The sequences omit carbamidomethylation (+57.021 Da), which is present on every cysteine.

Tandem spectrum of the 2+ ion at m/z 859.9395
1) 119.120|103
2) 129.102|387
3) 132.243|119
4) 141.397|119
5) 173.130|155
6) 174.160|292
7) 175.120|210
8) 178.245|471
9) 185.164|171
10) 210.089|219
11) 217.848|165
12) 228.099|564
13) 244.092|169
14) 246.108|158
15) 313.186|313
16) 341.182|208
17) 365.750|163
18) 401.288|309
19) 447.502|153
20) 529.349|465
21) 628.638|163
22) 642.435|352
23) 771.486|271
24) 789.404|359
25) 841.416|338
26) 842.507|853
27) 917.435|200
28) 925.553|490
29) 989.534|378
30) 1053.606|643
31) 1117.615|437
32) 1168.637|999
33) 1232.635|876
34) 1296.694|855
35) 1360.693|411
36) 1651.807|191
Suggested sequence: GTSIQDQM(+15.99)AEIQLIR (confidence 99%)
PTMs: oxidation on M8 | Chemical formula: C71H123N21O26S | Intensity explained: 68% | Backbone bonds with an ion: 11 of 14 | Organism: Caenorhabditis elegans
Peak identities: y1 at 175.120 | b3-H2O at 228.099 | QD internal at 244.092 | b3 at 246.108 | b4-H2O at 341.182 | y3 at 401.288 | y4 at 529.349 | y5 at 642.435 | y6 at 771.486 | y7 at 842.507 | y8-CH4SO at 925.553 | y8 at 989.534 | y9-CH4SO at 1053.606 | y9 at 1117.615 | y10-CH4SO at 1168.637 | y10 at 1232.635 | y11-CH4SO at 1296.694 | y11 at 1360.693

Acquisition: The sample was prepared from Caenorhabditis elegans. Recorded for this sample: material: whole body; genotype: wild type; treatment: Escherichia coli OP50 (control); time: 12 h post L4 (young adult); medium: peptone-free medium plates. Protein cleavage by trypsin. Run on Orbitrap Fusion Lumos, fragmented with HCD.